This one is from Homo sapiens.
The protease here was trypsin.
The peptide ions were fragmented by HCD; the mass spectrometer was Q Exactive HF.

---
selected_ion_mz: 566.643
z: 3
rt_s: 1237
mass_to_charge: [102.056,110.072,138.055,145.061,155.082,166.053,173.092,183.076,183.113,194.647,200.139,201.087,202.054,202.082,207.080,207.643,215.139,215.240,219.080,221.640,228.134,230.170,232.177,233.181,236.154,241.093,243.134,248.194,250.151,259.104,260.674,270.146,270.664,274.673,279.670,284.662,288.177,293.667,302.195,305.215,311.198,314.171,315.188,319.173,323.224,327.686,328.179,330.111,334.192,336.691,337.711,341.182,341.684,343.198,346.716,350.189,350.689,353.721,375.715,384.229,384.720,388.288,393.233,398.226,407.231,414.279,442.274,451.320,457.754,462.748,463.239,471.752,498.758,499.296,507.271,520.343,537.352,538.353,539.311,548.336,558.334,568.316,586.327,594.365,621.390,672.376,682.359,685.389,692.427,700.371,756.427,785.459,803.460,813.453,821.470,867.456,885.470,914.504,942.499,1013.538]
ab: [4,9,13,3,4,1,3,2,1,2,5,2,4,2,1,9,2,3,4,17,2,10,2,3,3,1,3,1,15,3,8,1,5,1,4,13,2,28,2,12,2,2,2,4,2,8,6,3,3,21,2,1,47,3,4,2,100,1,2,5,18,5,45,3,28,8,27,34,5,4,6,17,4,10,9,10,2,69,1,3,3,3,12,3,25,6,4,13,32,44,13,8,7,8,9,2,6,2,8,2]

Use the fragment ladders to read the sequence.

The uncharged mass of the precursor at m/z 566.643 (3+) is 1696.907 Da.

y ladder, read from the C-terminal end, beginning with water plus a proton (19.018):
y1 451.320: +432.302 = K(+304.21)
y2 538.353: +87.033 = S
y3 685.389: +147.036 = M(+15.99)
y4 756.427: +71.038 = A
y5 885.470: +129.043 = E
What remains between the final y ion and the whole peptide (MH+)? 812.44 = unidentified residues

Reading from the N-terminal end, the b series starts at a proton (1.007):
b1 442.274: +441.267 = H with the terminal +304.21
b2 499.296: +57.022 = G
b3 586.327: +87.031 = S
b4 700.371: +114.044 = N
b5 813.453: +113.082 = L/I
b6 942.499: +129.046 = E
b7 1013.538: +71.039 = A
End of the b ladder to MH+ - H2O: 666.37 = unidentified residues

Result: (tmtpro)-HGSNIEAM(ox)SK(tmtpro), 1696.906 Da (calculated). The ladders do not distinguish L from I.

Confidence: 99%
Peak identities:
451.32: y1
538.35: y2
685.39: y3
343.20: y3^2+
756.43: y4
885.47: y5
442.27: b1
221.64: b1^2+
499.30: b2
250.15: b2^2+
586.33: b3
293.67: b3^2+
700.37: b4
350.69: b4^2+
813.45: b5
407.23: b5^2+
942.50: b6
471.75: b6^2+
1013.54: b7
507.27: b7^2+
520.34: y2-H2O
260.67: y2-H2O^2+
621.39: y3-CH4SO
311.20: y3-CH4SO^2+
334.19: y3-H2O^2+
692.43: y4-CH4SO
821.47: y5-CH4SO
867.46: y5-H2O
568.32: b3-H2O
284.66: b3-H2O^2+
682.36: b4-H2O
341.68: b4-H2O^2+
398.23: b5-H2O^2+
462.75: b6-H2O^2+
463.24: b6-NH3^2+
498.76: b7-NH3^2+
414.28: a1
558.33: a3
672.38: a4
785.46: a5
914.50: a6
145.06: GS internal
173.09: EA-CO internal
183.08: EA-H2O internal
200.14: NI-CO internal
201.09: EA internal
202.08: SN internal
215.14: IE-CO internal
219.08: AM(ox) internal
228.13: NI internal
241.09: GSN-H2O internal
243.13: IE internal
259.10: GSN internal
314.17: IEA internal
102.06: imm. E
110.07: imm. H
305.22: cleaved tag